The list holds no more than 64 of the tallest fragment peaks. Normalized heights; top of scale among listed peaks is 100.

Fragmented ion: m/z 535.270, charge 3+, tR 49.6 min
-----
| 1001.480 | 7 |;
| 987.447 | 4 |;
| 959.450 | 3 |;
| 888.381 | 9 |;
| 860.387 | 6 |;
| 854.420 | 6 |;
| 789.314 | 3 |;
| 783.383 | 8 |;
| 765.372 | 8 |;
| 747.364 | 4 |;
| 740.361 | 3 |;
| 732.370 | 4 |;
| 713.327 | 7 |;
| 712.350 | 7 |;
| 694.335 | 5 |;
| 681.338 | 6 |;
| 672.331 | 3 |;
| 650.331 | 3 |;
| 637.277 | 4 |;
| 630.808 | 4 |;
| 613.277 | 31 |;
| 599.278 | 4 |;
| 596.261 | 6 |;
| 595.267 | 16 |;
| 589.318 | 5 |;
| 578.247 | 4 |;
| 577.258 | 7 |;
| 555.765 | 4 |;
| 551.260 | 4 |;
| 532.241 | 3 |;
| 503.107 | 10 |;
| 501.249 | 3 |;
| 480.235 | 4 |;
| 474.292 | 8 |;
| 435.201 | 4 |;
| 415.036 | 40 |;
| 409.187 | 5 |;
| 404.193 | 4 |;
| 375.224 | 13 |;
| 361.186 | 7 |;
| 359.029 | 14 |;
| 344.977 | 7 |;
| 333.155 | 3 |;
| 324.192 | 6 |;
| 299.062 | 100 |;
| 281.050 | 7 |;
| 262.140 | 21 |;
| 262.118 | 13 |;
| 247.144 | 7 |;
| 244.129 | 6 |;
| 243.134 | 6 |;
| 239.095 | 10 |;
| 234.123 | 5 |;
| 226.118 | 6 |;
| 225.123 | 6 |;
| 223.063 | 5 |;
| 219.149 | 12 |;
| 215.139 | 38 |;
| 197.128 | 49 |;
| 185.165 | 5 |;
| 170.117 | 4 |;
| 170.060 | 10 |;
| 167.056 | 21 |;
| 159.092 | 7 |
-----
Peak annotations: a2 at 215.139 | b2-H2O at 225.123 | b2 at 243.134 | y2-H2O at 244.129 | y2 at 262.140 | b3-H2O at 324.192 | internal NFA at 333.155 | internal VFN at 361.186 | y3 at 375.224 | internal NFAA at 404.193 | internal FNF at 409.187 | y4 at 474.292 | y9++ at 501.249 | y5-H2O at 595.267 | y5 at 613.277 | y12-H2O++ at 672.331 | y12++ at 681.338 | y6-H2O at 694.335 | y6 at 712.350 | b6-H2O at 732.370 | y7-H2O at 765.372 | y7 at 783.383 | y8 at 854.420 | y9 at 1001.480
Matches:
#1 EIVFNFAAVDVLDK and an aluminium ion in place of three protons (+23.958 Da), position not fixed by the fragments | fairly high, 90%
Protein: Ribulose bisphosphate carboxylase large chain (rbcL, Q3C1J4)

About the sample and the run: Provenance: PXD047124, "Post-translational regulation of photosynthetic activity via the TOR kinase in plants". Sample: Nicotiana benthamiana. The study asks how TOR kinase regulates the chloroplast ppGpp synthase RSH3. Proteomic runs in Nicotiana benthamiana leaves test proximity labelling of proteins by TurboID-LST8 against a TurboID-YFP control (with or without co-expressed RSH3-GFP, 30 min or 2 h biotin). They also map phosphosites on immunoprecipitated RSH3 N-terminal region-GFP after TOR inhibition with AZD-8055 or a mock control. Recorded for this sample: material: leaf; treatment: biotin labelling; time: 2 h; extract: streptavidin enrichment of biotinylated proteins. The sample was digested using trypsin. Data were collected with HCD fragmentation on Q Exactive.